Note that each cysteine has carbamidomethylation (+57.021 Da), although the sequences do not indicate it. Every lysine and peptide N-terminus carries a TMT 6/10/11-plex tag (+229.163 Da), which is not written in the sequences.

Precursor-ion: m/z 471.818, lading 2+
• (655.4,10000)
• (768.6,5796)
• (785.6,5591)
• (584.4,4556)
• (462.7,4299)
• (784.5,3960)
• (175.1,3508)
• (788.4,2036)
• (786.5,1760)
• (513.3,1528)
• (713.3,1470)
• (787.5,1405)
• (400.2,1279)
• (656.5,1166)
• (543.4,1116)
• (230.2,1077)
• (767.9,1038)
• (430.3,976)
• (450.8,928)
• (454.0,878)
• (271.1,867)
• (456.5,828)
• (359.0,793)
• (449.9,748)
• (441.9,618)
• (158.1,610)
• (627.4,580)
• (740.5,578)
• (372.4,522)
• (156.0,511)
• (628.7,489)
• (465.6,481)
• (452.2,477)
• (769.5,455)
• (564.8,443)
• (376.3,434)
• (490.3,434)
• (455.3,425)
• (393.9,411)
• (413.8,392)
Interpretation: GLLAALR (low) / GILAALR (low)
The sequence fits with Ile and with Leu.
Precursor neutral mass: 941.621 Da
Fragment assignments for the first candidate:
| m/z | ion |
|---|---|
| 655.4 | b5 |
| 768.6 | b6 |
| 584.4 | b4 |
| 462.7 | parent-H2O^2 |
| 175.1 | y1 |
| 513.3 | b3 |
| 400.2 | b2 |
| 656.5 | y6 |
| 543.4 | y5 |
| 430.3 | y4 |
| 271.1 | y2-NH3 |
| 158.1 | y1-NH3 |
| 627.4 | a5 |
| 740.5 | a6 |
| 372.4 | a2 |
| 769.5 | b6 M+1 |

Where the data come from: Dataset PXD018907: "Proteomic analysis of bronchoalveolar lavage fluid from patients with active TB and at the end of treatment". Sample species: Homo sapiens. The sample: material: bronchoalveolar lavage fluid supernatant; mixed groups: active TB pretreatment and end of treatment in one TMT set; extract: albumin and IgG depleted, C18 StageTip fractionated peptides; fraction: fraction 9. Digested with trypsin. Precursors were fragmented using CID; instrument: Orbitrap Fusion Lumos. Fragment tolerance: 0.5 m/z.